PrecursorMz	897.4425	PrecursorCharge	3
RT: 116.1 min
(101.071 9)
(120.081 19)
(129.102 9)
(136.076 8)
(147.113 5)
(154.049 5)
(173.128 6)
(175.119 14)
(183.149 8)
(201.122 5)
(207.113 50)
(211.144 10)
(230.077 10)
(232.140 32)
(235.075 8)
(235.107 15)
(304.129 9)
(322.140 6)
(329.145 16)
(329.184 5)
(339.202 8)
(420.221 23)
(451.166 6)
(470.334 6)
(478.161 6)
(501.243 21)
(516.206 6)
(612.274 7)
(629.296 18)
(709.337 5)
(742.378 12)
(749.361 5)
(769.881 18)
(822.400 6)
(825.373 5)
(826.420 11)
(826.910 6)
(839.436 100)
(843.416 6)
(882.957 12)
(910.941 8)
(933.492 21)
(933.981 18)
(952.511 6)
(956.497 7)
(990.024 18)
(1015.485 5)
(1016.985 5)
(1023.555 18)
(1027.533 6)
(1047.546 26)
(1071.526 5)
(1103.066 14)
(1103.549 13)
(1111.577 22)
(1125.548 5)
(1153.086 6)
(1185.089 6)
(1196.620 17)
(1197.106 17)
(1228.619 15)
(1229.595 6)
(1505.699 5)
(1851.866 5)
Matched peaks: 175.119 [y1]; 232.140 [y2]; 501.243 [y5]; 629.296 [y6]; 742.378 [y7]; 839.436 [y8]; 420.221 [y8 2+]; 952.511 [y9]; 1023.555 [y10]; 769.881 [y14 2+]; 826.420 [y15 2+]; 882.957 [y16 2+]; 933.492 [y17 2+]; 990.024 [y18 2+]; 1047.546 [y19 2+]; 1111.577 [y20 2+]; 1185.089 [y21 2+]; 1228.619 [y22 2+]; 235.107 [b2]; 322.140 [b3]; 1851.866 [b16]; 612.274 [y6-NH3]; 822.400 [y8-NH3]; 1103.066 [y20-NH3 2+]; 1153.086 [y21-CH4SO 2+]; 304.129 [b3-H2O]; 451.166 [b4-H2O]; 825.373 [b14-H2O 2+]; 207.113 [a2]; 183.149 [internal-LP-CO]; 211.144 [internal-LP]; 235.075 [internal-SM[+15.9949]]; 339.202 [internal-PLQ]; 478.161 [internal-SM[+15.9949]QD]; 516.206 [internal-RDED]; 101.071 [immonium Q]; 120.081 [immonium F]
Putative IDs:
- SFSM[+15.9949]QDLTLIRDEDALPLQGPDGR - very high
Modified residues: oxidation on M4 | Elemental formula: C114H184N32O41S | Intensity explained: 74% | Protein match: Receptor expression-enhancing protein 2 (Reep2, Q8VCD6) | Position in protein: 150-173 | Species: Mus musculus

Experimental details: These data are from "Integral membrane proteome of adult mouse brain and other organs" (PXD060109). The specimen is from Mus musculus. Sample details: genotype: wild type; material: forebrain; extract: integral membrane fraction (carbonate-extracted); time: adult. Digested with trypsin.